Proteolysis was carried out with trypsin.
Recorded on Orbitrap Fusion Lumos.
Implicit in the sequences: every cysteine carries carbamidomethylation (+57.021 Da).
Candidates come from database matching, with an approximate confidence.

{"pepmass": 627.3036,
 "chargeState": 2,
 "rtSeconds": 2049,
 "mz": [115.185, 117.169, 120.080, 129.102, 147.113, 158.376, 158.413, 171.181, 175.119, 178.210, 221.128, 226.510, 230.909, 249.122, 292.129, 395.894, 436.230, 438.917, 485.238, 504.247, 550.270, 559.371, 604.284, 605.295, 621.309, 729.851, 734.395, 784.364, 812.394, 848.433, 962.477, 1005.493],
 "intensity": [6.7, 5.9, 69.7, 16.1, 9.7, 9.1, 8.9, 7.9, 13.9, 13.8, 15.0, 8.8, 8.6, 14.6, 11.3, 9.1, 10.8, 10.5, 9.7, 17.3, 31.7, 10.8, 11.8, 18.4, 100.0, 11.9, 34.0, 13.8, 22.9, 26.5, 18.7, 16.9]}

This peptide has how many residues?
Peptide length = 11 residues.

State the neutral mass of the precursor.
Applying (m/z − 1.00728) × 2 yields 1252.593 Da.

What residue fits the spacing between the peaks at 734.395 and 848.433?
The distance between the peaks is 114.038, which fits the residue mass of asparagine (N), 114.043.

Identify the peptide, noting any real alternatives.
SGFNNIANFNR
Chance of being right: 99%

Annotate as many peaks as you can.
120.08 imm(F), 175.12 y1, 292.13 b3, 436.23 y3, 550.27 y4, 604.28 y5-NH3, 621.31 y5, 734.40 y6, 848.43 y7, 962.48 y8

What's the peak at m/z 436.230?
The peak at m/z 436.230 is assigned to y3, which represents the last 3 residues (FNR), charge 1+.

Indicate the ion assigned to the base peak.
It is y5 at m/z 621.309: the last 5 residues (ANFNR), charge 1+.

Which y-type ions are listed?
y1, y3, y4, y5, y6, y7 and y8.

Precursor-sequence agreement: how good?
Taking 627.3047 as the calculated m/z, the error equals -1.8 ppm.